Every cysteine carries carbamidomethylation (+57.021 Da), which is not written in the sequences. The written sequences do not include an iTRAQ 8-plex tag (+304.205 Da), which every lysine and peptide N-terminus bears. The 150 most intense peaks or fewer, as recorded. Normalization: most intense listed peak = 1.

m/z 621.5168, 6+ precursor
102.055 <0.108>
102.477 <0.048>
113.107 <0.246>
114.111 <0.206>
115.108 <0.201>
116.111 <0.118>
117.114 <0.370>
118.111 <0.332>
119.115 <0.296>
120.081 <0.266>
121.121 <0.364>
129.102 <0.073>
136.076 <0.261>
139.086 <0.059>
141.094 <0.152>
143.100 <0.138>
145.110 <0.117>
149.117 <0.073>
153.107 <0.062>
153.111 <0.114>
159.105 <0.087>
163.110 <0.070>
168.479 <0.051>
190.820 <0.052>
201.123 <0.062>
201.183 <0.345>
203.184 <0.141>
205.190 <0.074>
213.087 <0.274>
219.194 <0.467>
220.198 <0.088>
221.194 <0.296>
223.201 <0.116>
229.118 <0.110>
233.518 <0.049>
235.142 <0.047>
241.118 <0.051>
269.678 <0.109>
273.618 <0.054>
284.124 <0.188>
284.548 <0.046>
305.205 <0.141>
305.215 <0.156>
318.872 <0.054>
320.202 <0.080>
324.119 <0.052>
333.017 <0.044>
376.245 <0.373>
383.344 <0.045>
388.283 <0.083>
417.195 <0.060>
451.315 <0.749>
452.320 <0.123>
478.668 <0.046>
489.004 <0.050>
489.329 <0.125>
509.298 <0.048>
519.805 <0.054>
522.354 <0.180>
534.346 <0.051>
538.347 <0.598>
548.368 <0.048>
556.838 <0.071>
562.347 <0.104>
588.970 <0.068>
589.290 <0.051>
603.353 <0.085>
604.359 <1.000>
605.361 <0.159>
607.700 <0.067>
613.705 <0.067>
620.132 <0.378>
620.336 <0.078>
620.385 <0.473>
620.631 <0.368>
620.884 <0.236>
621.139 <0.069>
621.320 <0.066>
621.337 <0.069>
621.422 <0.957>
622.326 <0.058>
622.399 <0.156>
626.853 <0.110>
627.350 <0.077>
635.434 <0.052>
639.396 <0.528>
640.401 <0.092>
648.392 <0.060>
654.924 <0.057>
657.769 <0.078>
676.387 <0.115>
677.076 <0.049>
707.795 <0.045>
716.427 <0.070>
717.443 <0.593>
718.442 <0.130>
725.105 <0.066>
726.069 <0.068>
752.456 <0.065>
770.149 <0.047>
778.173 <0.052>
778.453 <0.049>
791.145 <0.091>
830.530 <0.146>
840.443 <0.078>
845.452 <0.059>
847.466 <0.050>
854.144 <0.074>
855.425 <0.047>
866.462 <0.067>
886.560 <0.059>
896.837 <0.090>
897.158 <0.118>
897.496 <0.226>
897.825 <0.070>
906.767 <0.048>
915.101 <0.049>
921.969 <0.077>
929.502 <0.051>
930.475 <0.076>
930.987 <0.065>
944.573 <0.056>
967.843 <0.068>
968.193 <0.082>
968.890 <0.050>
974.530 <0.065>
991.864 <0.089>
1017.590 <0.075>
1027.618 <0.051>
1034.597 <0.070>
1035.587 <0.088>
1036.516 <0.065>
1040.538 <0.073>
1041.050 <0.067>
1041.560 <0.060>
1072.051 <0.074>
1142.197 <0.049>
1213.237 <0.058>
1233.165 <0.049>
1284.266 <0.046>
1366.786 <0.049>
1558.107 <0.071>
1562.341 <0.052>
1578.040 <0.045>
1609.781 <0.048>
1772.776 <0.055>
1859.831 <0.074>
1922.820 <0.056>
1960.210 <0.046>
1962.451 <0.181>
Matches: {"ALDLLNTKENEDYKEPDALTSK": "99%"}
Modifications: only the fixed ones | Elemental formula: C136[13C]28H271N39[15N]4O53 | Monoisotopic mass: 3723.0653 Da | Error: -2.2 ppm | Intensity explained: 48% | Measured neutral mass: 3723.057 Da
Fragment ions: 451.315 = y1, 538.347 = y2, 269.678 = y2++, 639.396 = y3, 320.202 = y3++, 752.456 = y4, 1035.587 = y7, 376.245 = b1, 489.329 = b2, 604.359 = b3, 717.443 = b4, 830.530 = b5, 944.573 = b6, 854.144 = b14+++, 897.158 = b15+++, 929.502 = b16+++, 967.843 = b17+++, 1017.590 = y7-H2O, 509.298 = y7-H2O++, 1027.618 = b7-H2O, 974.530 = b12-NH3++, 201.123 = internal-LD-CO, 213.087 = internal-PD, 229.118 = internal-LD, 284.124 = internal-PDA, 534.346 = internal-TK, 562.347 = internal-KE, 648.392 = internal-NTK, 676.387 = internal-KEN, 840.443 = internal-EDYK, 102.055 = Imm-E, 136.076 = Imm-Y, 305.215 = cleaved tag, 113.107 = tag reporter, 114.111 = tag reporter, 115.108 = tag reporter, 116.111 = tag reporter, 117.114 = tag reporter, 118.111 = tag reporter, 119.115 = tag reporter, 121.121 = tag reporter, 452.320 = y1 isotope, 605.361 = b3 isotope, 640.401 = y3 isotope, 718.442 = b4 isotope, 897.496 = b15+++ isotope, 897.825 = b15+++ 2nd isotope, 968.193 = b17+++ isotope

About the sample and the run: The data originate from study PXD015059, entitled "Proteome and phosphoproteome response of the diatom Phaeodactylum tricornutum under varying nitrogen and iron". Species: Phaeodactylum tricornutum. The sample: material: cells; fraction: fraction 1. These spectra were measured on LTQ Orbitrap Velos.